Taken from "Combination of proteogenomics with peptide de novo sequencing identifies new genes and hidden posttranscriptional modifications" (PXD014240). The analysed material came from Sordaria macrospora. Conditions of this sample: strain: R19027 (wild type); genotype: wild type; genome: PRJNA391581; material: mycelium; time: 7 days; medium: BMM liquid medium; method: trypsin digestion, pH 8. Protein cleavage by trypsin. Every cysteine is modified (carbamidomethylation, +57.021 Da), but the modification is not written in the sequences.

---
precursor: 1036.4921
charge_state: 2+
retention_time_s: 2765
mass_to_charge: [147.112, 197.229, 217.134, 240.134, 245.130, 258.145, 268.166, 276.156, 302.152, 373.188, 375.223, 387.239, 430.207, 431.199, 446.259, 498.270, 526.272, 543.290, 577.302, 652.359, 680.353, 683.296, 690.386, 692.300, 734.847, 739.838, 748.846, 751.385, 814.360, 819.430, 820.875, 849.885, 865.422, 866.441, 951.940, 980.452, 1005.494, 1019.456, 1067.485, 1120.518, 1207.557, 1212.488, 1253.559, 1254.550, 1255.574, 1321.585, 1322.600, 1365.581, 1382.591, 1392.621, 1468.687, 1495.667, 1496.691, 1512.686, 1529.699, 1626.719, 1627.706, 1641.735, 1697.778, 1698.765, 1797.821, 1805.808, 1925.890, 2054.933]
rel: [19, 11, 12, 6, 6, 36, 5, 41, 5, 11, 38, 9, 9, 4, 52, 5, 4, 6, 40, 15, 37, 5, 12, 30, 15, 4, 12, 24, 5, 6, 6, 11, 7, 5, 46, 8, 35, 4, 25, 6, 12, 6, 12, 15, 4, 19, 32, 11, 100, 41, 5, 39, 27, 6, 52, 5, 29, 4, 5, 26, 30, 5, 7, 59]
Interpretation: LGPFQHANSDGEEIMAVEK
Probability: 99%
Calculated monoisotopic mass: 2070.9681 Da; Precursor error: +0.8 ppm; Matched intensity: 66%; Backbone bonds with an ion: 14 of 18; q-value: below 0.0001; Protein: Amine oxidase (SMACR_08598, A0A8S8ZVK4); Residues the ladder does not order: L1-P3, F4-Q5, G11-E12
Fragment assignments: 147.112 = y(1), 276.156 = y(2), 375.223 = y(3), 446.259 = y(4), 577.302 = y(5), 690.386 = y(6), 819.430 = y(7), 1005.494 = y(9), 1120.518 = y(10), 1207.557 = y(11), 1321.585 = y(12), 1392.621 = y(13), 1529.699 = y(14), 268.166 = b(3), 543.290 = b(5), 680.353 = b(6), 751.385 = b(7), 865.422 = b(8), 1067.485 = b(10), 1253.559 = b(12), 1382.591 = b(13), 1495.667 = b(14), 1626.719 = b(15), 1697.778 = b(16), 1925.890 = b(18), 258.145 = y(2)-H2O, 1512.686 = y(14)-NH3, 820.875 = y(15)-NH3²⁺, 526.272 = b(5)-NH3, 1365.581 = b(13)-NH3, 683.296 = b(13)-NH3²⁺, 739.838 = b(14)-NH3²⁺, 652.359 = a(6), 217.134 = internal PF-CO, 245.130 = internal PF, 302.152 = internal MAV, 373.188 = internal PFQ, 430.207 = internal GPFQ, 431.199 = internal MAVE